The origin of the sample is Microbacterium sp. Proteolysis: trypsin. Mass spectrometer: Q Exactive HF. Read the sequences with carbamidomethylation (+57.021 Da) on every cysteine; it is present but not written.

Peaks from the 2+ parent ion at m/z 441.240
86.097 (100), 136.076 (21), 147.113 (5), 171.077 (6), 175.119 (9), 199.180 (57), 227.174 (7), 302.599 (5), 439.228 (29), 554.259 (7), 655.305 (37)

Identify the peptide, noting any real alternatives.
* LITDYTR	secure, 99%

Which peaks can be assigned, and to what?
86.097 [L/I immonium], 136.076 [Y immonium], 175.119 [y1], 199.180 [a2], 227.174 [b2], 439.228 [y3], 554.259 [y4], 655.305 [y5]

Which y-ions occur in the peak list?
y1, y3, y4 and y5.

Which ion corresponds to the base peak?
The ion L/I immonium gives the peak at m/z 86.097; it corresponds to the immonium ion of leucine or isoleucine.

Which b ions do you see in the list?
b2.

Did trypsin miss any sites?
Zero missed sites.